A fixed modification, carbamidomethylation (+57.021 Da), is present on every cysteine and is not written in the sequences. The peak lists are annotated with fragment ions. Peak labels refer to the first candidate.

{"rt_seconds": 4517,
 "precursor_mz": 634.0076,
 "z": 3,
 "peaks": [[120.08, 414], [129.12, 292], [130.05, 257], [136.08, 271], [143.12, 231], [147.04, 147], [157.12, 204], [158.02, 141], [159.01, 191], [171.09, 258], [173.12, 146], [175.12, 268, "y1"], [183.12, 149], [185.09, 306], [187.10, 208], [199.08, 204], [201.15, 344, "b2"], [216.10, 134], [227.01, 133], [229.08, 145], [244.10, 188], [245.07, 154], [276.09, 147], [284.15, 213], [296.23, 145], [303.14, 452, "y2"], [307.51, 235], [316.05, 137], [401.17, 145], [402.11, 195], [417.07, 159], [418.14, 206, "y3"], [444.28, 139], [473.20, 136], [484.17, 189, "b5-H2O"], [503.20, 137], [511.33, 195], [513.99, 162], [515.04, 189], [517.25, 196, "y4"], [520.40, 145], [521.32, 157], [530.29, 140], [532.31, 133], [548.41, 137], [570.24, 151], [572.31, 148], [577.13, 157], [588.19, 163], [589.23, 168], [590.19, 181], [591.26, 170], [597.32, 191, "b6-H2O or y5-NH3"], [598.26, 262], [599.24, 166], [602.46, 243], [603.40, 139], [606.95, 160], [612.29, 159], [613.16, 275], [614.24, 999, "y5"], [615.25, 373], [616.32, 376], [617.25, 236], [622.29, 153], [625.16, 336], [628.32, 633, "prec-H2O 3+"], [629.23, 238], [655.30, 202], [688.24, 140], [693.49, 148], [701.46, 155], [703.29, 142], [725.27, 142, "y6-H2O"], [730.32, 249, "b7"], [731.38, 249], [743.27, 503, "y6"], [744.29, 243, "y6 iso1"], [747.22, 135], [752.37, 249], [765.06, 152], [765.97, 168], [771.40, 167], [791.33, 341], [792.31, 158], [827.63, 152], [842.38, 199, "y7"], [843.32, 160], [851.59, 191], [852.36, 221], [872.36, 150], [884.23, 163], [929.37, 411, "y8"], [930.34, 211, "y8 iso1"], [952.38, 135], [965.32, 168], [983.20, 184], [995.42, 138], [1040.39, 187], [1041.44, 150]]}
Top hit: LSITSIDIQSVEPVDQR [very high]
Modifications: none
Molecular formula: C81H138N22O30
Theoretical neutral mass: 1898.9949 Da
Backbone bonds with an ion: 10 of 16
Order not fixed by the main ion series: L1-S2, I3-D7, I8-Q9

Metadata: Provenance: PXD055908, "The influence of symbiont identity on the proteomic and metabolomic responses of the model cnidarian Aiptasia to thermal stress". The sample was sourced from Exaiptasia diaphana. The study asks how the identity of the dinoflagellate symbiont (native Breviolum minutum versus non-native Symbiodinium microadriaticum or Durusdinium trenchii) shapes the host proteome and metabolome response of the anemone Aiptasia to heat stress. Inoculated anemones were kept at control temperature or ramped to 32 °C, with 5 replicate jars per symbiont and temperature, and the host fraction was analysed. Experimental condition: material: host tissue fraction (symbionts removed). Proteins were subjected to digestion with trypsin. Precursors were fragmented using HCD; instrument: Orbitrap Fusion Lumos. The fragment scans are low resolution (about ±0.5 m/z).